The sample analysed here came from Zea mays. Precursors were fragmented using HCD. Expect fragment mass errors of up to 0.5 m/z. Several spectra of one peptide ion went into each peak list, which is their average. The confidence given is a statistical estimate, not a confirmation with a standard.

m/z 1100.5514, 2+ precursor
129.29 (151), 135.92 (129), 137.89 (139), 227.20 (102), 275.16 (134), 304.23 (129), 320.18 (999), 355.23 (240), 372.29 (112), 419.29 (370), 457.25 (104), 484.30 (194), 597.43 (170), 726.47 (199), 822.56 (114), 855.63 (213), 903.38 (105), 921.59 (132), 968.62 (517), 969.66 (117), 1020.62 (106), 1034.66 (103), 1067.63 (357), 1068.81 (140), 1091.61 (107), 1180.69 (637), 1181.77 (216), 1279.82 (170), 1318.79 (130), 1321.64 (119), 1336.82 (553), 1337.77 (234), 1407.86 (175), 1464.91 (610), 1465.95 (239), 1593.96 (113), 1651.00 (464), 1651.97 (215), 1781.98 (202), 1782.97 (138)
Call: DGFVMGEGAGVLVLEELEHAK, probability 99%
Calculated mass: 2199.0882 Da | Matched intensity: 86%
Marked peaks: 320.18 = b3, 355.23 = y3, 419.29 = b4, 484.30 = y4, 597.43 = y5, 726.47 = y6, 855.63 = y7, 903.38 = b10-H2O, 921.59 = b10, 968.62 = y8, 969.66 = y8 isotope, 1020.62 = b11, 1067.63 = y9, 1068.81 = y9 isotope, 1091.61 = precursor-H2O 2+, 1180.69 = y10, 1181.77 = y10 isotope, 1279.82 = y11, 1318.79 = y12-H2O, 1336.82 = y12, 1337.77 = y12 isotope, 1407.86 = y13, 1464.91 = y14, 1465.95 = y14 isotope, 1593.96 = y15, 1651.00 = y16, 1651.97 = y16 isotope, 1781.98 = y17, 1782.97 = y17 isotope